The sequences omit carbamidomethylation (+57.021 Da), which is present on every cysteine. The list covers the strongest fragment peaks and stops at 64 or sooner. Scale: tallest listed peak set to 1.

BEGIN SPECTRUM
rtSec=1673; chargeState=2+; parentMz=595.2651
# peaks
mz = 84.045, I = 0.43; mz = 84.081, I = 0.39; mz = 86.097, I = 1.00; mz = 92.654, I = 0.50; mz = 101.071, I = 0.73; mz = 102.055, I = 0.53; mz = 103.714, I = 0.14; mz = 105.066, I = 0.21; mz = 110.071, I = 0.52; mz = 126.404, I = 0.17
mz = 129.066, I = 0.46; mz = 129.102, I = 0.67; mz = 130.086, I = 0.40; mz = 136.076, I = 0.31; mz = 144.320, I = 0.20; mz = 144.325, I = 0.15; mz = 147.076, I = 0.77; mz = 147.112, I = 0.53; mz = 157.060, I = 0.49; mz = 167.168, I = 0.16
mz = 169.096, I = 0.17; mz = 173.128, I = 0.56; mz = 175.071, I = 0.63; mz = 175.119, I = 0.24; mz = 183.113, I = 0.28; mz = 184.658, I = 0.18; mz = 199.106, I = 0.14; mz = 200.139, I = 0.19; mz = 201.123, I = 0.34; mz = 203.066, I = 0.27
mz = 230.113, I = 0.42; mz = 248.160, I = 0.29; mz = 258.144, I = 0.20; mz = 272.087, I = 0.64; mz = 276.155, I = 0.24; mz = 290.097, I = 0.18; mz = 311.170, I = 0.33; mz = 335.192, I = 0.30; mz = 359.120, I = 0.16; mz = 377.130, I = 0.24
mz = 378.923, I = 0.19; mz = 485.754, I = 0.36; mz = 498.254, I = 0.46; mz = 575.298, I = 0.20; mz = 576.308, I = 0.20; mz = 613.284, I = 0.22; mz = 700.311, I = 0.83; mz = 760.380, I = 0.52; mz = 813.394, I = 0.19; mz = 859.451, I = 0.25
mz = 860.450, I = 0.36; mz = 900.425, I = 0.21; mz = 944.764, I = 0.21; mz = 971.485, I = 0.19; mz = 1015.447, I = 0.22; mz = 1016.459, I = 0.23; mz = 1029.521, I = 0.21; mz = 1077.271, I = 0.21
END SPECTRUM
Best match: SSDSLSDYSTK [99%]
PTMs: none; Calculated mass: 1188.5146 Da; Error: +0.9 ppm; Cleavages seen: 9 of 10; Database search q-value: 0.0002; Protein: Uncharacterized LOC115573344 (apol1, A0A671WG68); Protein's organism: Sparus aurata; Order taken from the database: none
Fragment ions: imm K-NH3 at 84.081 | imm L/I at 86.097 | y1-H2O at 129.102 | y1-NH3 at 130.086 | imm Y at 136.076 | a2 at 147.076 | y1 at 147.112 | b2-H2O at 157.060 | SL-CO internal at 173.128 | b2 at 175.071 | SL-H2O internal at 183.113 | SL internal at 201.123 | SD internal at 203.066 | y2 at 248.160 | b3-H2O at 272.087 | b3 at 290.097 | y3 at 335.192 | b4-H2O at 359.120 | b4 at 377.130 | y4 at 498.254 | y5 at 613.284 | y6 at 700.311 | y7 at 813.394 | y8 at 900.425 | y9 at 1015.447 | y9 13C at 1016.459

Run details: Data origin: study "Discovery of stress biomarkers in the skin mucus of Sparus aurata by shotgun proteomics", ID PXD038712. Sample species: Sparus aurata. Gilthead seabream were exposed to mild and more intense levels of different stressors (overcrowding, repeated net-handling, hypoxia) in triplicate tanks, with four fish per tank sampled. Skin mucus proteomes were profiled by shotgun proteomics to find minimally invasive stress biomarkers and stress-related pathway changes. Experimental condition: material: skin mucus; treatment: hypoxia. The digestion used trypsin. MS instrument: Q Exactive.